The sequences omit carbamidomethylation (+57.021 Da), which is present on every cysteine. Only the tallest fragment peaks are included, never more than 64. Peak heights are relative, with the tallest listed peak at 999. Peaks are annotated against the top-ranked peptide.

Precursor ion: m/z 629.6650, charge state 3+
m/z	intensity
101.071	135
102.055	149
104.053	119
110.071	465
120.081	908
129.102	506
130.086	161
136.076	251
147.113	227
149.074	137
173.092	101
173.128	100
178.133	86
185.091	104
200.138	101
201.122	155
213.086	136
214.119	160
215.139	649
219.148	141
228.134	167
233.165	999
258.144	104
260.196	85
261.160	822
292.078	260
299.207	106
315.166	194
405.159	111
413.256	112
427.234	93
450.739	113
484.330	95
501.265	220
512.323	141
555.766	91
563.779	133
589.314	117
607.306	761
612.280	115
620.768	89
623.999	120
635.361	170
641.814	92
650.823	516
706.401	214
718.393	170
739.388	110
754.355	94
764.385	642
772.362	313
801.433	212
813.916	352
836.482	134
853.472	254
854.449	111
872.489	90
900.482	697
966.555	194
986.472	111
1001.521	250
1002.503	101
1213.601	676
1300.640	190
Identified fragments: 872.49 = y_7, 1300.64 = y_11, 650.82 = y_11 2+, 764.39 = y_14 2+ +GGL, 813.92 = y_15 2+ +V, 261.16 = b_2 +IF, 1213.60 = b_12, 200.14 = y_3-NH3 2+, 641.81 = y_11-H2O 2+, 233.17 = a_2, 624.00 = precursor-NH3 3+, 214.12 = internal VGG, 228.13 = internal GGL, 102.06 = E immonium, 120.08 = F immonium
Candidate peptides:
- IFVGGLN[Deamidated]PESPTEEKIR 40%

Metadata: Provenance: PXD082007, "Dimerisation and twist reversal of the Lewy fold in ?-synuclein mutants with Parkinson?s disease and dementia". Sample species: Homo sapiens. Recorded for this sample: material: brain; extract: sarkosyl-insoluble fraction; method: label-free LC-MS/MS, Q Exactive Plus. Digest: trypsin. The fragments were produced by HCD.